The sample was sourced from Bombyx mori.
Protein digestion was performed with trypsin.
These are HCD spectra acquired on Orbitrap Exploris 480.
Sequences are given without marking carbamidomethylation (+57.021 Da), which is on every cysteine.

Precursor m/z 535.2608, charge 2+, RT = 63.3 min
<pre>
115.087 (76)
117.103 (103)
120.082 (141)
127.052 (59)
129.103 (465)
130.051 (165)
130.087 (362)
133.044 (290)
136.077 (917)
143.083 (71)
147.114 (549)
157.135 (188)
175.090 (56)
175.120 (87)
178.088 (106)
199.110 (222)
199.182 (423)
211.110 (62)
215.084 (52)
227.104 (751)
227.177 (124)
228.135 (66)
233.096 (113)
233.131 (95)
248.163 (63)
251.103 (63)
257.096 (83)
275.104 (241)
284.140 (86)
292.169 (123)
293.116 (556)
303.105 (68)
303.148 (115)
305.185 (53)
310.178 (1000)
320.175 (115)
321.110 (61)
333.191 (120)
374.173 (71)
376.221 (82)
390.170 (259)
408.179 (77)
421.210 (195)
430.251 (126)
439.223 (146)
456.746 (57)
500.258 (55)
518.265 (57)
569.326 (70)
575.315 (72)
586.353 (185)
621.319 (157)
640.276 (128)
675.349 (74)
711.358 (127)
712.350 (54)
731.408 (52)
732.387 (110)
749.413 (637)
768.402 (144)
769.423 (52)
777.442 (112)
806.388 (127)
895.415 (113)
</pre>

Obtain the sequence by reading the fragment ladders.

For the precursor at m/z 535.2608 in charge state 2+, the neutral mass is 1068.507 Da.

Take water plus a proton (19.018) as the start and read the y series from the C-terminus:
y1 147.114: +128.096 = K
y2 333.191: +186.077 = W
y3 430.251: +97.060 = P
y4 586.353: +156.102 = R
y5 749.413: +163.060 = Y
Gap between the last y ion and the whole peptide (MH+): 320.10 = a gap (residues unknown)

b ladder from the N-terminus, baseline proton = 1.007:
b? 321.110: +320.103 = a gap (residues unknown)
b? 640.276: +319.166 = possibly R + Y
Spacing between the final b ion and MH+ minus water: 411.23 = a gap (residues unknown)

Reading, N- to C-terminus: [320.103]YRPWK (unresolved stretches are given as masses).

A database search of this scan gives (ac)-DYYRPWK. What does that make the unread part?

(ac)-DY accounts for the 320.103 gap (calc. 320.101).
Total: 1068.503 Da calculated, 1068.507 Da from the precursor.

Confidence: 0.85
Peak identities:
ion	m/z
y1 +K	147.114
y2 +W	333.191
y3 +P	430.251
y4 +R	586.353
y5 +Y	749.413
y6++ +Y	456.746
b2 +(ac)-DY	321.110
b4 +YR	640.276
y1-H2O	129.103
y1-NH3	130.087
y4-NH3	569.326
y5-NH3	732.387
b2-H2O	303.105
a1	130.051
a2	293.116
immonium Y	136.077